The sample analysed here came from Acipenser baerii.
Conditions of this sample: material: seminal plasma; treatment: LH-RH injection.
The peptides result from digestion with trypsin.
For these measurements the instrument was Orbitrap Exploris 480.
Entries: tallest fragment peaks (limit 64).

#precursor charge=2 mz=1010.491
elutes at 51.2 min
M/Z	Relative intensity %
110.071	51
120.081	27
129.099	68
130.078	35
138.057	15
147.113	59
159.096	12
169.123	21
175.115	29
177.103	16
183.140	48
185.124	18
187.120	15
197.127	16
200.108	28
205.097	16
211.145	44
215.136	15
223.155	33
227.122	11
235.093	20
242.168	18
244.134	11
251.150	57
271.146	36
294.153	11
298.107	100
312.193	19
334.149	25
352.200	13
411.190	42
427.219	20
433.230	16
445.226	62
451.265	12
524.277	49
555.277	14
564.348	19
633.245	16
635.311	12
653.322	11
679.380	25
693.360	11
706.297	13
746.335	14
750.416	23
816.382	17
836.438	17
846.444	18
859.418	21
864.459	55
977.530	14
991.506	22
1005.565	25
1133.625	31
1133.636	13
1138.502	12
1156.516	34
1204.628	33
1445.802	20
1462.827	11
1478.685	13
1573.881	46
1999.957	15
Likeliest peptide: HLTVLDANPNEYELLC(+47.98)K
Match probability: 90%
Modified residues: trioxidation on C16
Chemical formula: C87H138N22O31S
Calculated mass: 2018.9619 Da
Explained intensity: 40%
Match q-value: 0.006
Order taken from the database: H1-L2, P9-E11
Peak labels:
ion	m/z
immonium H	110.071
y1	147.113
a2	223.155
b2	251.150
y2	298.107
b3	352.200
y3	411.190
b4	451.265
y4	524.277
b5	564.348
y5-H2O	635.311
y5	653.322
b6	679.380
int PNEYEL	746.335
b7	750.416
y6	816.382
b8-H2O	846.444
b8	864.459
y9-H2O	1138.502
y9	1156.516
b13-H2O	1478.685